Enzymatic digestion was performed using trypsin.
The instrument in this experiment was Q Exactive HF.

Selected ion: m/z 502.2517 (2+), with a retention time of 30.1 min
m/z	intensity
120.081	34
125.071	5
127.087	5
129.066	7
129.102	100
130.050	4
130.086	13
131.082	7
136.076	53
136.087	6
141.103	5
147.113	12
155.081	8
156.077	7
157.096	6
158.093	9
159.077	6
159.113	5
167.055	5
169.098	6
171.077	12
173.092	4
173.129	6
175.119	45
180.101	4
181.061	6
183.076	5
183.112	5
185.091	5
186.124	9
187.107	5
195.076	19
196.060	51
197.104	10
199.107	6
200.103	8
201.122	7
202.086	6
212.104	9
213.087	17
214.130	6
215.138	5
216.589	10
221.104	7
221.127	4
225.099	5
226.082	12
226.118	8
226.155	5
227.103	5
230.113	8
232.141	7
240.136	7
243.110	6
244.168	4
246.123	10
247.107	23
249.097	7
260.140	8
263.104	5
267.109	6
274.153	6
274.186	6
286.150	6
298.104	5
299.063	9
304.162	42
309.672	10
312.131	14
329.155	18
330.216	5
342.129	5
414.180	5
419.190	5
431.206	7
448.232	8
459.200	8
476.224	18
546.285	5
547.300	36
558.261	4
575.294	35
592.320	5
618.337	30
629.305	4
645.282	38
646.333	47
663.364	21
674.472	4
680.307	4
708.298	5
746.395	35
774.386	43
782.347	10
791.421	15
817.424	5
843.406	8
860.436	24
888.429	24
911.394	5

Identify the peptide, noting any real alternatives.
GRDFVAQNP
Posterior probability: 99%
Alternatives: none

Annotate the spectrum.
mz,ion
120.08,F immonium
197.10,b2-NH3
212.10,y2-H2O
213.09,y2-NH3
214.13,b2
230.11,y2
312.13,b3-NH3
329.16,b3
448.23,a4
459.20,b4-NH3
476.22,b4
547.30,a5
558.26,b5-NH3
575.29,b5
618.34,a6
629.31,b6-NH3
646.33,b6
746.40,a7
774.39,b7
860.44,a8
888.43,b8

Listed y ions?
y2.